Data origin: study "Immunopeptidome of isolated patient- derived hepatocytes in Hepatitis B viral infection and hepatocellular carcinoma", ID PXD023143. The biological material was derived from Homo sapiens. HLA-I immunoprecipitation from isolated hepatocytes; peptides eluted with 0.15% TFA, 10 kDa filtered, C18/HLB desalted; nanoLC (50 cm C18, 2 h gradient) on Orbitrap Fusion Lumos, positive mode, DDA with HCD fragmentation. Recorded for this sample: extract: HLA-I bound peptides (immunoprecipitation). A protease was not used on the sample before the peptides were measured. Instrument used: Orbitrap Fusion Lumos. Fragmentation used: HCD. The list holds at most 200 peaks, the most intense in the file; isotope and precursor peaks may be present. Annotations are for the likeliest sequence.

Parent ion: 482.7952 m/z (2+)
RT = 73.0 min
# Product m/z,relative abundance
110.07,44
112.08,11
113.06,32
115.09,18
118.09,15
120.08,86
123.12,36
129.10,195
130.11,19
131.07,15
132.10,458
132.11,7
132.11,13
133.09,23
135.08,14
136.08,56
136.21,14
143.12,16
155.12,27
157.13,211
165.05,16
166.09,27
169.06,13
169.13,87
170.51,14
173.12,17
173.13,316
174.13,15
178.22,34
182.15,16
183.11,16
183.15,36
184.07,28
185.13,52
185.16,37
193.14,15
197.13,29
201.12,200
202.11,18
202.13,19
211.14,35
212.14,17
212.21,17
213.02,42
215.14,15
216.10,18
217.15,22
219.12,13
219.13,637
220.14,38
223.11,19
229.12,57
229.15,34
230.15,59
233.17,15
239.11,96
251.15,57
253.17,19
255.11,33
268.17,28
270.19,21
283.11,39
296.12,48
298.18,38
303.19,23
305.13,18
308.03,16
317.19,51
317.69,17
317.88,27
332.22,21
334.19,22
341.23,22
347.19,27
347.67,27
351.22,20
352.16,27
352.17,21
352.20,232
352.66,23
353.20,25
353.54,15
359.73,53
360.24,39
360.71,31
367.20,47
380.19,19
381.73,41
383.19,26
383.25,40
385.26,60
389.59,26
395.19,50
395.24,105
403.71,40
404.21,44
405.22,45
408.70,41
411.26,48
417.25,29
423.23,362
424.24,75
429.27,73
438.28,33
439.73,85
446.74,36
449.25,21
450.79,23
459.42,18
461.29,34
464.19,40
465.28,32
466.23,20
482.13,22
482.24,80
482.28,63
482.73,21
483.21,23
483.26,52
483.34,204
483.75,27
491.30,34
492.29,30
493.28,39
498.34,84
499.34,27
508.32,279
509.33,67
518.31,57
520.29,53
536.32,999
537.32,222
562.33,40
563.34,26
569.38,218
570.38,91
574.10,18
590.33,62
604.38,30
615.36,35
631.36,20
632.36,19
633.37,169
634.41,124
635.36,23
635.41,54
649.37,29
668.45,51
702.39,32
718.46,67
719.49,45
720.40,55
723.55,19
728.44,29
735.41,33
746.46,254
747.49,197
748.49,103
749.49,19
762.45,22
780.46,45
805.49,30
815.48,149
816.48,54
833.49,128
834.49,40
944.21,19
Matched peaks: 132.10 y1 +I | 219.13 y2 +S | 332.22 y3 +L | 429.27 y4 +P | 780.46 y7 +THL | 185.13 b2 +AI | 423.23 b4 +TH | 536.32 b5 +L | 633.37 b6 +P | 317.19 b6^2 | 746.46 b7 +L | 833.49 b8 +S | 417.25 b8^2 | 201.12 y2-H2O | 411.26 y4-H2O | 762.45 y7-H2O | 381.73 y7-H2O^2 | 405.22 b4-H2O | 518.31 b5-H2O | 615.36 b6-H2O | 728.44 b7-H2O | 815.48 b8-H2O | 157.13 a2 | 395.24 a4 | 508.32 a5 | 718.46 a7 | 805.49 a8 | 183.15 internal LP-CO | 197.13 internal IT-H2O | 211.14 internal LP | 215.14 internal IT | 239.11 internal TH | 251.15 internal HL | 298.18 internal PLS | 334.19 internal ITH-H2O | 352.20 internal ITH | 449.25 internal THLP | 461.29 internal HLPL | 465.28 internal ITHL | 110.07 H immonium | 202.13 y2-H2O M+1 | 220.14 y2 M+1 | 317.69 b6^2 M+1 | 353.20 internal ITH M+1 | 424.24 b4 M+1 | 509.33 a5 M+1 | 537.32 b5 M+1 | 816.48 b8-H2O M+1 | 834.49 b8 M+1
Candidate: AITHLPLSI
Match confidence: 0.99
Not ruled out: none found
Precursor error: +0.5 ppm | Share of listed intensity explained: 54% | Backbone bonds with an ion: 6 of 8 | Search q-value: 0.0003 | Protein: Carboxypeptidase N subunit 2 (CPN2, P22792) | Measured neutral mass: 963.576 Da | Residues whose order the peaks leave open: A1-I2, T3-H4